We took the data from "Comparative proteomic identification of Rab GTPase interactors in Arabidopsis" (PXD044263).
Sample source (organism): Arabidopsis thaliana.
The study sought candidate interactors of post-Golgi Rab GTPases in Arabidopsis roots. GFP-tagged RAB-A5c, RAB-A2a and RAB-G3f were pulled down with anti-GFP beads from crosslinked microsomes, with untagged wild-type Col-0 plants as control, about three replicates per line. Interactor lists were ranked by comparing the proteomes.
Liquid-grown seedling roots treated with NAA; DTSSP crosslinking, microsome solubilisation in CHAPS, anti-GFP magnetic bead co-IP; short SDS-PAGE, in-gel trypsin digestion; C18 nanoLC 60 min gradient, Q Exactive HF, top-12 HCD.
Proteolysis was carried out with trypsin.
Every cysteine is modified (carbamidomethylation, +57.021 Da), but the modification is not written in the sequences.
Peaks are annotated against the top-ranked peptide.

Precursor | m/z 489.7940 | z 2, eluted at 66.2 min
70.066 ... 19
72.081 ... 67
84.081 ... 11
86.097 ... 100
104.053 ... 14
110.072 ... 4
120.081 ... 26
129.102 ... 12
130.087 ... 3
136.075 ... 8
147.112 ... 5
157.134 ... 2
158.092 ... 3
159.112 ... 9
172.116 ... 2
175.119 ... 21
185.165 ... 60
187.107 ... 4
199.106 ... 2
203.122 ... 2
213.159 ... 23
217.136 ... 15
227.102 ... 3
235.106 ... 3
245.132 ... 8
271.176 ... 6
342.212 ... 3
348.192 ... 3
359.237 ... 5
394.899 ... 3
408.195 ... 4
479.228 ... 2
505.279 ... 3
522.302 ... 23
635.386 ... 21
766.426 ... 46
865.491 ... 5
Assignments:
72.081: imm V
86.097: imm L/I
104.053: imm M
136.075: imm Y
158.092: y1-NH3
175.119: y1
185.165: a2
213.159: b2
217.136: int ML-CO
235.106: int YA
245.132: int ML
271.176: y2-NH3
342.212: y3-NH3
348.192: int LYA
359.237: y3
408.195: int MLY
479.228: int MLYA
505.279: y4-NH3
522.302: y4
635.386: y5
766.426: y6
865.491: y7
Match: LVMLYALR (prob. 0.99)
Formula: C46H79N11O10S; Calculated mass: 977.5732 Da; Error: +0.2 ppm; Protein: Vacuolar protein sorting-associated protein 45 homolog (VPS45, O49048); Taxon: Arabidopsis thaliana; Stretches of unproven order: A6-L7